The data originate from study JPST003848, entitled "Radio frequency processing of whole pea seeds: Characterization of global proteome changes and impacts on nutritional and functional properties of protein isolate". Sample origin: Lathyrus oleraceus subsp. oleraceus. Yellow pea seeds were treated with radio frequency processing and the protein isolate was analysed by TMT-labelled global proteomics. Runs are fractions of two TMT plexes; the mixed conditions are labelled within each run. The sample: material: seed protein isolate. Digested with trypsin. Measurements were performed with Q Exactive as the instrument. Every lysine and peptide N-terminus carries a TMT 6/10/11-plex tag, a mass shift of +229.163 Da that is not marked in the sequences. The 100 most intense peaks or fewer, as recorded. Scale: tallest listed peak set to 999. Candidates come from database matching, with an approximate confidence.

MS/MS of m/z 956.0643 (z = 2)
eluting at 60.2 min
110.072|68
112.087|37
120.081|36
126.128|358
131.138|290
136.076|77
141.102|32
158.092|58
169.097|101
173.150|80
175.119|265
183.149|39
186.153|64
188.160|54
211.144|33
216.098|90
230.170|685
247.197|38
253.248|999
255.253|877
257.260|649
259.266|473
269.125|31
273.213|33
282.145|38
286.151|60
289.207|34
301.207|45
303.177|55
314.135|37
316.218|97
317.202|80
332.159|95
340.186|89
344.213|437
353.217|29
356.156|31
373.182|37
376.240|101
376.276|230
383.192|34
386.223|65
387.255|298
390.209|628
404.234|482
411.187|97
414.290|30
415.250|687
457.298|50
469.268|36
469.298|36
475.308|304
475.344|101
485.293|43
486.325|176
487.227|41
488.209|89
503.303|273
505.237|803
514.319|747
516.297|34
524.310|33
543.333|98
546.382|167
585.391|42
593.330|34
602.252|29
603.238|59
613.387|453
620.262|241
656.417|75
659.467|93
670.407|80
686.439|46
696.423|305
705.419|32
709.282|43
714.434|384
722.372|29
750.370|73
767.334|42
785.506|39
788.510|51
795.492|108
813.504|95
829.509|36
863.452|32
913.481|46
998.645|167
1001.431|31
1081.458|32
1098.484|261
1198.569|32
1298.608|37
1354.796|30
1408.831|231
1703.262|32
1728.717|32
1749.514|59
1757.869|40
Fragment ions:
m/z 376.28: y1 +K
m/z 475.34: y2 +V
m/z 546.38: y3 +A
m/z 659.47: y4 +I
m/z 788.51: y5 +E
m/z 998.65: y7 +PL
m/z 1408.83: y11
m/z 317.20: b1 +S
m/z 404.23: b2 +S
m/z 503.30: b3 +V
m/z 913.48: b7
m/z 386.22: b2-H2O
m/z 485.29: b3-H2O
m/z 289.21: a1
m/z 376.24: a2
m/z 475.31: a3
m/z 230.17: whole tag
m/z 126.13: reporter ion
m/z 131.14: reporter ion
Best match: SSVPPSEPLEIAVK
Conf.: 0.99
PTMs: only the fixed ones
Elemental formula: C81[13C]8H149N17[15N]2O26
Theoretical neutral mass: 1910.1130 Da
Mass error: +0.5 ppm
Matched intensity: 24%
Bonds covered: 9 of 13
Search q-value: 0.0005
From protein: Glutathione S-transferase dhar3 (KIW84_053562, A0A9D4WTA4)
Residues whose order the peaks leave open: P4-E7, P8-L9